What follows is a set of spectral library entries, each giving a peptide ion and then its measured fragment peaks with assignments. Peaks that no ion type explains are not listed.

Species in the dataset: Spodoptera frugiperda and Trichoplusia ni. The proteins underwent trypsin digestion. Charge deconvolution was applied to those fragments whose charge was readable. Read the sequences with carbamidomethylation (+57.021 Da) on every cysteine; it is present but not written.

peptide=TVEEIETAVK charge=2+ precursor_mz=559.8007
129.102/3 [y1-H2O+] | 130.086/2 [y1-NH3+] | 147.113/4 [y1+] | 173.129/100 [a2+] | 183.113/1 [b2-H2O+] | 201.123/26 [b2+] | 213.088/1 [int. ET-H2O] | 229.119/3 [int. VE] | 231.098/1 [int. ET] | 241.082/2 [int. EE-H2O]
243.134/2 [int. EI] | 246.181/3 [y2+] | 259.093/4 [int. EE] | 302.134/2 [int. ETA] | 317.219/5 [y3+] | 326.171/2 [int. IET-H2O] | 330.167/3 [b3+] | 344.184/1 [int. IET] | 354.164/3 [int. EEI-H2O] | 372.178/2 [int. EEI]
415.218/1 [int. IETA] | 418.266/10 [y4+] | 459.206/2 [b4+] | 501.217/1 [int. EEIE] | 529.297/2 [y5-H2O+] | 547.309/13 [y5+] | 660.392/14 [y6+] | 771.421/2 [y7-H2O+] | 789.435/21 [y7+] | 900.468/12 [y8-H2O+]
918.479/99 [y8+] | 1017.551/3 [y9+]
ID confidence: 0.99

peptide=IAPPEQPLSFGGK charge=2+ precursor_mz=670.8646
120.081/2 [imm(F)] | 129.102/2 [y1-H2O+] | 147.112/2 [y1+] | 157.134/2 [a2+] | 185.129/2 [b2+] | 204.134/2 [y2+] | 227.102/2 [int. PE] | 261.156/3 [y3+] | 324.154/1 [int. PPE] | 355.162/3 [int. PEQ]
408.223/2 [y4+] | 452.214/3 [int. PPEQ] | 495.257/3 [y5+] | 662.352/1 [precursor-NH3++] | 705.393/11 [y7+] | 816.420/3 [y8-NH3+] | 833.448/3 [y8+] | 962.496/4 [y9+] | 1059.549/32 [y10+] | 1156.601/100 [y11+]
ID confidence: 0.99

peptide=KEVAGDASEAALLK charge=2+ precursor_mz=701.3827
129.103/80 [y1-H2O+] | 147.112/22 [y1+] | 240.134/34 [b2-H2O+] | 258.144/11 [b2+] | 260.197/26 [y2+] | 357.214/25 [b3+] | 373.280/9 [y3+] | 444.317/12 [y4+] | 479.727/11 [b10++] | 515.359/9 [y5+]
802.477/23 [y8+] | 958.450/22 [b10+] | 974.527/46 [y10+] | 1029.483/54 [b11+] | 1045.552/100 [y11+] | 1142.577/40 [b12+] | 1144.623/88 [y12+] | 1273.666/40 [y13+]
ID confidence: 0.99

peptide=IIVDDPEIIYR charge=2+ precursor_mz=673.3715
136.076/39 [imm(Y)] | 175.120/3 [y1+] | 199.181/54 [a2+] | 227.176/31 [b2+] | 249.160/53 [int. IY-CO] | 277.155/27 [int. IY] | 330.133/2 [int. VDD] | 338.185/3 [y2+] | 395.726/3 [y6++] | 564.355/4 [y4+]
790.445/100 [y6+] | 905.475/18 [y7+] | 1020.501/38 [y8+] | 1119.570/87 [y9+]
ID confidence: 0.99

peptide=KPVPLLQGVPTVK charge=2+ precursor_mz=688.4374
129.103/18 [y1-H2O+] | 130.086/6 [y1-NH3+] | 147.113/18 [y1+] | 169.133/11 [int. PV-CO] | 181.097/10 [int. PT-H2O] | 197.129/4 [int. PV] | 199.107/5 [int. PT] | 226.155/11 [b2+] | 246.181/6 [y2+] | 307.212/32 [b3-H2O+]
308.194/3 [b3-NH3+] | 324.229/4 [int. PLL] | 325.225/42 [b3+] | 426.269/3 [y4-H2O+] | 444.283/54 [y4+] | 526.332/14 [y10++] | 600.371/3 [y6+] | 608.377/22 [int. PLLQGV] | 728.435/5 [y7+] | 833.517/4 [b8+]
841.518/10 [y8+] | 932.594/48 [b9+] | 1051.649/100 [y10+] | 1130.703/3 [b11+] | 1150.704/4 [y11+] | 1247.781/23 [y12+]
ID confidence: 0.99